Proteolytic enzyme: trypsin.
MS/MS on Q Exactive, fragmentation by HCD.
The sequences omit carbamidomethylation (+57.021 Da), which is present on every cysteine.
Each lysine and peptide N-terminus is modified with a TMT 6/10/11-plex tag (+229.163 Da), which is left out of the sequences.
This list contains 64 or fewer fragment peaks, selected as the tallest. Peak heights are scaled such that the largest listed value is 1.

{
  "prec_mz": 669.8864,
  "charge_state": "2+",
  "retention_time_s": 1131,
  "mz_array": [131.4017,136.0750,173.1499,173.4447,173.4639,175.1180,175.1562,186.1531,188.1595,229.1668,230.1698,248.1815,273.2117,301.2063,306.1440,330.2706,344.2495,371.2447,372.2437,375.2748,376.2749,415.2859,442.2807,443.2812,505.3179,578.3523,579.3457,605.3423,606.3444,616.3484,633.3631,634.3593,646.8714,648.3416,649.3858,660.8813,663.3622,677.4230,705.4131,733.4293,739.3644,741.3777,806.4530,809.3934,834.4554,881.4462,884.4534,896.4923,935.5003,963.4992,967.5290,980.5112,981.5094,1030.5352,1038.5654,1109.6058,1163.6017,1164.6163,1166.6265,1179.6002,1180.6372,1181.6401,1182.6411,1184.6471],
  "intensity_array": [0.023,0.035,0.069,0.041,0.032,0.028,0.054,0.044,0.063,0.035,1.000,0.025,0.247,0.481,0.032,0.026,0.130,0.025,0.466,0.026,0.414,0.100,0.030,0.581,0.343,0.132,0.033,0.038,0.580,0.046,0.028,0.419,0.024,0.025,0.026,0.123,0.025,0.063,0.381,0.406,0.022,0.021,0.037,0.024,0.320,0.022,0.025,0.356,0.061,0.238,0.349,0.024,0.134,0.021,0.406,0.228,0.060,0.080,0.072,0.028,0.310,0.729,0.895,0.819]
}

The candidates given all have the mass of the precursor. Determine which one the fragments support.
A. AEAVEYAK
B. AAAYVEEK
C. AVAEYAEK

The answer is B. The number of matched b and y ions is 4 for A, 14 for B and 6 for C.

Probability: 99%
Peak labels:
136.0750,imm(Y)
230.1698,whole tag
273.2117,a1
301.2063,b1
306.1440,int. AAY
344.2495,a2
372.2437,b2
376.2749,y1
415.2859,a3
443.2812,b3
505.3179,y2
578.3523,a4
606.3444,b4
616.3484,y3-H2O
634.3593,y3
660.8813,parent-H2O(2+)
705.4131,b5
733.4293,y4
834.4554,b6
896.4923,y5
935.5003,a7
963.4992,b7
967.5290,y6
1038.5654,y7